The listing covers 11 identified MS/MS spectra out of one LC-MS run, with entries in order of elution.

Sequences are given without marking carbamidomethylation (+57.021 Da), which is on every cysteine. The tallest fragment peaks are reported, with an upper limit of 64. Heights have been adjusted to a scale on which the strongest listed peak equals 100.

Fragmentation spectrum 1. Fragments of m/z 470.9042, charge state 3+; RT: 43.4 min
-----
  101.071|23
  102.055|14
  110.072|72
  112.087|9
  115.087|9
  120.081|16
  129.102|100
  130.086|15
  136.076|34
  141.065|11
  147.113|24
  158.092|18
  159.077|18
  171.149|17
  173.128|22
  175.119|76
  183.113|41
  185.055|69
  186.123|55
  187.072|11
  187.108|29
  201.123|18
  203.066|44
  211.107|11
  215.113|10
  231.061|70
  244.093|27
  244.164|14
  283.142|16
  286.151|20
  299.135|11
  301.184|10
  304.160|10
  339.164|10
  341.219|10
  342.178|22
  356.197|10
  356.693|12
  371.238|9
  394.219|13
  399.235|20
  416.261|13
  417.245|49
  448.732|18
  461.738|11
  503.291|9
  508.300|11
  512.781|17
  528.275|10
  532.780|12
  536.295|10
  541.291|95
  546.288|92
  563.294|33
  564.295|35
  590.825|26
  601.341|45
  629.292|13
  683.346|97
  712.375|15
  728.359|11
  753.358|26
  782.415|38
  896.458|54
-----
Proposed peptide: DDVGKNVHELER, probability 99%
What each peak is: imm E 102.055, imm H 110.072, imm R-NH3 112.087, y1-NH3 158.092, y1 175.119, GK internal 186.123, a2 203.066, b2 231.061, y2-H2O 286.151, y2 304.160, y5^2+ 342.178, y10^3+ 394.219, y3-H2O 399.235, y3 417.245, y7^2+ 448.732, y8^2+ 512.781, y4-H2O 528.275, y9-NH3^2+ 532.780, y9^2+ 541.291, y4 546.288, y10^2+ 590.825, b6 629.292, y5 683.346, b7 728.359, y6 782.415, y7 896.458

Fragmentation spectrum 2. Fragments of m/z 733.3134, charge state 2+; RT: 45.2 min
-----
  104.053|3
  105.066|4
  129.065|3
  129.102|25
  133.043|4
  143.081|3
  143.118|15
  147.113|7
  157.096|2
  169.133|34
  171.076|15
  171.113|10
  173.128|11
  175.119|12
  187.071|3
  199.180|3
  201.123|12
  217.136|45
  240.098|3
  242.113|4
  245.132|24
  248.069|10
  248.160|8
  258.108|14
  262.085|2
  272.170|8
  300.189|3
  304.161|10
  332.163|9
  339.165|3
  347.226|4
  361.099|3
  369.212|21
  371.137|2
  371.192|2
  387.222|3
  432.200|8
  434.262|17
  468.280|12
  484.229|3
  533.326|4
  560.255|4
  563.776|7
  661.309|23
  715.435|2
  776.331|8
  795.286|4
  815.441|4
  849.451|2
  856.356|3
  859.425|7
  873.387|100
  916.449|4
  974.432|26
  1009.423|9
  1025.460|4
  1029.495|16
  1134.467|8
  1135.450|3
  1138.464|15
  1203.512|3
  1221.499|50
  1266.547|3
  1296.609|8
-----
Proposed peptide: IMSCTPDTQCPR, probability 99%
What each peak is: imm M 104.053, imm C(cam) 133.043, y1 175.119, a2 217.136, b2 245.132, SC internal 248.069, CT internal 262.085, y2 272.170, b3 332.163, y3 432.200, y4 560.255, y5 661.309, y6 776.331, y7-NH3 856.356, y7 873.387, y8 974.432, y9 1134.467, y10 1221.499

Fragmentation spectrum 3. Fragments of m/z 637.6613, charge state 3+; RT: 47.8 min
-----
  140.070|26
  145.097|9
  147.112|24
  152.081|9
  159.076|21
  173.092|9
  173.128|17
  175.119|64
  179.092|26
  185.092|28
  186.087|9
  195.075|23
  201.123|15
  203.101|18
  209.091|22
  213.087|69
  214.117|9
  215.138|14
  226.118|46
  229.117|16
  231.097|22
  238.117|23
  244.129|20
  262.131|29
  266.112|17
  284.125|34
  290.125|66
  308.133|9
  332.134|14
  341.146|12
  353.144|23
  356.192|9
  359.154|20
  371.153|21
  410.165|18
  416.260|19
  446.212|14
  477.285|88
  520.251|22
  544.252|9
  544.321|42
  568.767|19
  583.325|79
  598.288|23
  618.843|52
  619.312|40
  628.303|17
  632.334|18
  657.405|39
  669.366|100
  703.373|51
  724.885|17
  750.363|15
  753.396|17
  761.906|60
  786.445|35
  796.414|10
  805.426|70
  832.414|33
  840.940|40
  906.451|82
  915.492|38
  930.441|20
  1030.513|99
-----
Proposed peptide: ETASGQTAPDVGQAAPVRR, probability 90%
What each peak is: TA-CO internal 145.097, AS internal 159.076, TA internal 173.092, y1 175.119, GQ internal 186.087, a2 203.101, b2-H2O 213.087, b2 231.097, b3-H2O 284.125, VGQA internal 356.192, b4-H2O 371.153, y9^2+ 477.285, y11^2+ 583.325, y12^2+ 618.843, y13^2+ 669.366, y14-NH3^2+ 724.885, y15-NH3^2+ 753.396, y15^2+ 761.906, y16-H2O^2+ 796.414, y16^2+ 805.426, y17^2+ 840.940

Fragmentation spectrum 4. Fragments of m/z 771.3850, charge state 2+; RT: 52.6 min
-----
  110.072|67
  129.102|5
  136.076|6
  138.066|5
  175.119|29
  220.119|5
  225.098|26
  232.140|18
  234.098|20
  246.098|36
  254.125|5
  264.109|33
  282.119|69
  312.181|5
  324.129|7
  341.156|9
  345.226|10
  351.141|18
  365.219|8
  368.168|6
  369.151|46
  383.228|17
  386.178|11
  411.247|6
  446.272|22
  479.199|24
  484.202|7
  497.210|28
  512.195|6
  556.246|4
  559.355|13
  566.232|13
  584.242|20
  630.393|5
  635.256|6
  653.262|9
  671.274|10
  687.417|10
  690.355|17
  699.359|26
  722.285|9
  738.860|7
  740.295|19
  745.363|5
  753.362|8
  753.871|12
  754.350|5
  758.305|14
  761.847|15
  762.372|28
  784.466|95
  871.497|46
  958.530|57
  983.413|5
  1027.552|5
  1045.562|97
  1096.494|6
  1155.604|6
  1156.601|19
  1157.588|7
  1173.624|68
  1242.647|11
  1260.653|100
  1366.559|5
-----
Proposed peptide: GSHSQSSSPGALTLGR, probability 99%
What each peak is: imm H 110.072, y1 175.119, SH internal 225.098, y2 232.140, a3 254.125, b3-H2O 264.109, b3 282.119, a4 341.156, y3 345.226, b4-H2O 351.141, b4 369.151, y4 446.272, b5-H2O 479.199, b5 497.210, a6 556.246, y5 559.355, b6-H2O 566.232, b6 584.242, y6 630.393, b7-H2O 653.262, b7 671.274, y7 687.417, y14-H2O^2+ 690.355, y14^2+ 699.359, b8-H2O 740.295, b8 758.305, y8 784.466, y9 871.497, y10 958.530, b11 983.413, y11-H2O 1027.552, y11 1045.562, b12 1096.494, y12-H2O 1155.604, y12-NH3 1156.601, y12 1173.624, y13-H2O 1242.647, y13 1260.653

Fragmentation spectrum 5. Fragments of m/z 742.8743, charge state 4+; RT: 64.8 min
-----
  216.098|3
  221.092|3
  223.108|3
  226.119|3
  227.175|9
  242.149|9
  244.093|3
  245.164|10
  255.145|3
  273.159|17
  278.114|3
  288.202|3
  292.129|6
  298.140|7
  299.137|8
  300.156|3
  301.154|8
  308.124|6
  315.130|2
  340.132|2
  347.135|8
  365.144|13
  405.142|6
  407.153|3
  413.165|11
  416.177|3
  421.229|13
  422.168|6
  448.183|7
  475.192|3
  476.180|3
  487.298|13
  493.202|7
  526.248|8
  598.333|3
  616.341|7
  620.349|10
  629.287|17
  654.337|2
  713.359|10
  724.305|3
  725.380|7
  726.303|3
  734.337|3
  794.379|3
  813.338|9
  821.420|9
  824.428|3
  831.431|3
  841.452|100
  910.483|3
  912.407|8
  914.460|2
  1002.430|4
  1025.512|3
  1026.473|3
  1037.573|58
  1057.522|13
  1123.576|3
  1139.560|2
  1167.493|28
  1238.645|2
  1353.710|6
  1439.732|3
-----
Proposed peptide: NSYGAPAEDIKQNQVSTQPVPQEPSRK, probability 90%
What each peak is: YG internal 221.092, QP internal 226.119, YGA internal 292.129, PAE internal 298.140, SYG internal 308.124, b3-H2O 347.135, b3 365.144, b4-NH3 405.142, PAED internal 413.165, y7^2+ 421.229, b4 422.168, b5-H2O 475.192, b5-NH3 476.180, y4 487.298, b5 493.202, PAEDI internal 526.248, y5-H2O 598.333, y5 616.341, b12-NH3^2+ 629.287, y7-NH3 824.428, y7 841.452, y9 1037.573, y22^2+ 1238.645, y12 1353.710

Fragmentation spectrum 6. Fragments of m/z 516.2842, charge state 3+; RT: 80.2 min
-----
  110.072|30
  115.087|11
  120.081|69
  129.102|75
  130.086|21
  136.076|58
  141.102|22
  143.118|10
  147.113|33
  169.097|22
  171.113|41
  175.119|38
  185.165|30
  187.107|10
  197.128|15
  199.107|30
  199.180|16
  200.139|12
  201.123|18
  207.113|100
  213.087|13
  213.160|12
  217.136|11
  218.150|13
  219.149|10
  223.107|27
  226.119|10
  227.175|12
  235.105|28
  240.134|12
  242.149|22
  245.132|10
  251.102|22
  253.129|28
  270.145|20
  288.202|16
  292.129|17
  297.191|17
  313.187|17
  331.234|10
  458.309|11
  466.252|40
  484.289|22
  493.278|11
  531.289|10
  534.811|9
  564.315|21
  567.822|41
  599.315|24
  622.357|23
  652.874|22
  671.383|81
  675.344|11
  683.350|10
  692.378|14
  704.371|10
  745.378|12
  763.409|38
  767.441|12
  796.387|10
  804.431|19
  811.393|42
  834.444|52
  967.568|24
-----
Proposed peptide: LAREEPDIYQIAK selected as M+1, probability 85%
What each peak is: y1-H2O 129.102, y1-NH3 130.086, imm Y 136.076, y1 147.113, y2-H2O 200.139, y2-NH3 201.123, y2 218.150, y3 331.234, b5 599.315, y5 622.357, b7 811.393
Looks chimeric with: AAVAVPNRPPDAVLR (3+), giving y1 175.119, b3 242.149, y2 288.202, b4 313.187, y4 458.309, y7 767.441

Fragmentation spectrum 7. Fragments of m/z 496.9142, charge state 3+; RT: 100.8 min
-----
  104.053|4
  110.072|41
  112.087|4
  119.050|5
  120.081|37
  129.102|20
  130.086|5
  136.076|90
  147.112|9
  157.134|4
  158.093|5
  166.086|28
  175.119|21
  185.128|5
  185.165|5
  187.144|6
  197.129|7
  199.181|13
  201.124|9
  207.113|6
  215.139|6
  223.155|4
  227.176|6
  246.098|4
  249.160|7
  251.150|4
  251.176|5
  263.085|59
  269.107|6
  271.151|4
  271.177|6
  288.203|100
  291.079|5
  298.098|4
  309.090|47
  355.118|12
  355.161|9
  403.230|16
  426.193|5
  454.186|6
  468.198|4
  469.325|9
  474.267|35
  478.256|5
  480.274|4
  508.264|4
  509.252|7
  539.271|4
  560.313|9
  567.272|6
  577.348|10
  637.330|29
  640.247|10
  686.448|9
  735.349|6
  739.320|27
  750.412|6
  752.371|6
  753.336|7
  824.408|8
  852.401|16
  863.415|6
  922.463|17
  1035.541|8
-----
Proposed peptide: VGCHIGDLYADLR, probability 99%
What each peak is: imm H 110.072, imm R-NH3 112.087, a2 129.102, imm Y 136.076, y1-NH3 158.093, y1 175.119, HI-CO internal 223.155, HI internal 251.150, y2-NH3 271.177, y2 288.203, CH internal 298.098, GCH internal 355.118, y3 403.230, a4 426.193, b4 454.186, GCHI internal 468.198, y4 474.267, b5 567.272, y5 637.330, b7 739.320, y6 750.412, a8 824.408, b8 852.401, y8 922.463, y9 1035.541

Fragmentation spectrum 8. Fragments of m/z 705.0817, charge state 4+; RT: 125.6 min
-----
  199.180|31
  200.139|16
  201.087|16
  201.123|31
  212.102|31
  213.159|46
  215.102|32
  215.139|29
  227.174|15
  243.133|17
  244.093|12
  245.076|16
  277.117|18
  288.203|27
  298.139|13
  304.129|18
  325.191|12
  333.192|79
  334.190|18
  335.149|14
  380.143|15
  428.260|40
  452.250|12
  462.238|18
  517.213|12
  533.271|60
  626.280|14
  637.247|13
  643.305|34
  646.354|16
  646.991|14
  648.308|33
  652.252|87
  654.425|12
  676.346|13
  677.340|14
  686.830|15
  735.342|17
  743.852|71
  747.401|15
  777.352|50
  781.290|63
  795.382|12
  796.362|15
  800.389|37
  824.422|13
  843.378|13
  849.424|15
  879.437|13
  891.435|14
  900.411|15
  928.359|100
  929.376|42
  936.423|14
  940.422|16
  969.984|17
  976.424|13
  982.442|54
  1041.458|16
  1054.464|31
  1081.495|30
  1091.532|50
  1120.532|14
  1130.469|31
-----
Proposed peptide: VDTVNNM[Oxidation]ADELINSGHSDAATIAEWK, probability 90%
What each peak is: b2 215.102, b3-H2O 298.139, y2 333.192, y3 462.238, y4 533.271, b6-NH3 626.280, b6 643.305, y5 646.354, y13^2+ 686.830, y14-NH3^2+ 735.342, y14^2+ 743.852, y6 747.401, y15^2+ 800.389, y10 1091.532

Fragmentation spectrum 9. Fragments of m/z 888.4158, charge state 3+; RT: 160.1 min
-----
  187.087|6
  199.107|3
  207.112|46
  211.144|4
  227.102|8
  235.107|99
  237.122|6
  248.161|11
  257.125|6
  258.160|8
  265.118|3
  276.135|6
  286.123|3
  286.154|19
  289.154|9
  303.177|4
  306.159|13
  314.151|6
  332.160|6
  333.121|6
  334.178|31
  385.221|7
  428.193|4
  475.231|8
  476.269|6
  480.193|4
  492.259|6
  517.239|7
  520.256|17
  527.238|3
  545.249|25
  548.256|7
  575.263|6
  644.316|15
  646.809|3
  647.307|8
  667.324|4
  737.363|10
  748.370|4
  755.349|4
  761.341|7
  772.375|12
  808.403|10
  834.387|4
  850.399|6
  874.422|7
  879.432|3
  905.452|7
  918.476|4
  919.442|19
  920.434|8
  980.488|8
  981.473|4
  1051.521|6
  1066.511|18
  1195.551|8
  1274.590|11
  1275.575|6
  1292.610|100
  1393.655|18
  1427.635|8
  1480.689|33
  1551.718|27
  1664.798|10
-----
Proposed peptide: YAVWFGGSMLASTPEFFQVCHTK, probability 99%
What each peak is: TP internal 199.107, a2 207.112, PE internal 227.102, b2 235.107, y2 248.161, VW-CO internal 258.160, FQ internal 276.135, VW internal 286.154, y5-NH3^2+ 314.151, GGSM internal 333.121, b3 334.178, y3 385.221, a4 492.259, b4 520.256, y4-H2O 527.238, y4 545.249, y5 644.316, y10^2+ 646.809, b5 667.324, PEFFQV internal 748.370, y6-NH3 755.349, y6 772.375, b8-H2O 850.399, y7 919.442, y8 1066.511, y9 1195.551, y10-H2O 1274.590, y10-NH3 1275.575, y10 1292.610, y11 1393.655, y12 1480.689, y13 1551.718, y14 1664.798

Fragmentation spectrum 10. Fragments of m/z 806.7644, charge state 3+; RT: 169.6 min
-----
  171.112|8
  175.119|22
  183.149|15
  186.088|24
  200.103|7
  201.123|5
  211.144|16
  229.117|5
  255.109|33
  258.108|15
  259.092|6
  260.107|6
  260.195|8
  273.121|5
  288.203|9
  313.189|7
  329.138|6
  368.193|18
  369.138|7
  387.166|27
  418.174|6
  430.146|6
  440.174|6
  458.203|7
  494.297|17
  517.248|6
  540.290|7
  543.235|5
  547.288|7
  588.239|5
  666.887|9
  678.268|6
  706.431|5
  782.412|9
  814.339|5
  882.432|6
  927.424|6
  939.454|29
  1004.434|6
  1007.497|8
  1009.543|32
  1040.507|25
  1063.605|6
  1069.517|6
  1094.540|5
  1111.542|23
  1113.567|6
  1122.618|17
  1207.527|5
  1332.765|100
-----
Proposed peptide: NASLMQEAGAIPLLGGLLEHLDR, probability 90%
What each peak is: LG internal 171.112, y1 175.119, IP-CO internal 183.149, b2 186.088, AGA internal 200.103, SL internal 201.123, IP internal 211.144, LD internal 229.117, b3-H2O 255.109, QE internal 258.108, MQ internal 260.107, b3 273.121, AGAI internal 313.189, b4-H2O 368.193, b5 517.248, y4 540.290, y12^2+ 666.887, y6 782.412, y9 1009.543, y10 1122.618, y12 1332.765

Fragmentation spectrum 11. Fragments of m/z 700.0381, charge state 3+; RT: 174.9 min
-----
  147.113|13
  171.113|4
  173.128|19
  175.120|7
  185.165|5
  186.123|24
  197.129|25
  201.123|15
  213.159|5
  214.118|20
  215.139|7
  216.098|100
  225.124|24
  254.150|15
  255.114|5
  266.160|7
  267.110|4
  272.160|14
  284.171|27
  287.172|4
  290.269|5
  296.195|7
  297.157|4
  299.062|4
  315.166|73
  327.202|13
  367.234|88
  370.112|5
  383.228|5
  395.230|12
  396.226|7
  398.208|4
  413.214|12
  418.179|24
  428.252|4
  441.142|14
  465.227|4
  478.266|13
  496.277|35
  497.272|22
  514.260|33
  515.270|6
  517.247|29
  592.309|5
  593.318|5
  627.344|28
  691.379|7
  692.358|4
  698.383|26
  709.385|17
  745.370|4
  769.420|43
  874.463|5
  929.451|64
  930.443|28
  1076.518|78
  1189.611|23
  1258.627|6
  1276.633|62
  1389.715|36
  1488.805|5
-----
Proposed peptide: [Gln->pyro-Glu]-QLGITNVLSLFCAALTEHK, probability 99%
What each peak is: y1 147.113, LG internal 171.113, LS-CO internal 173.128, VL-CO internal 185.165, NV-CO internal 186.123, a2 197.129, LS internal 201.123, VL internal 213.159, NV internal 214.118, IT internal 215.139, TN internal 216.098, b2 225.124, a3 254.150, y2-H2O 266.160, EH internal 267.110, GIT internal 272.160, y2 284.171, TNV-H2O internal 297.157, TNV internal 315.166, NVL internal 327.202, a4 367.234, b4 395.230, y3 413.214, ITNV internal 428.252, y8^2+ 465.227, b5-H2O 478.266, b5 496.277, y4 514.260, b6-H2O 592.309, y5 627.344, b7-H2O 691.379, b7-NH3 692.358, y6 698.383, b7 709.385, y7 769.420, y8 929.451, y9 1076.518, y10 1189.611, y11-H2O 1258.627, y11 1276.633, y12 1389.715

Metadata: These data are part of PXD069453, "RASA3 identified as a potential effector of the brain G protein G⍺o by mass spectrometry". The sample derives from Mus musculus. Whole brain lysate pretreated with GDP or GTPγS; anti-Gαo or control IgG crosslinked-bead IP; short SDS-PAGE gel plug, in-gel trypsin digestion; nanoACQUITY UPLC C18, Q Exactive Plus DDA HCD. Recorded for this sample: material: whole brain lysate immunoprecipitate; treatment: anti-Gαo IP, GDP; dose: 100 µM nucleotide; extract: gel plug in-gel tryptic digest. The proteins were cleaved with trypsin. The experiment used Q Exactive Plus as its mass spectrometer.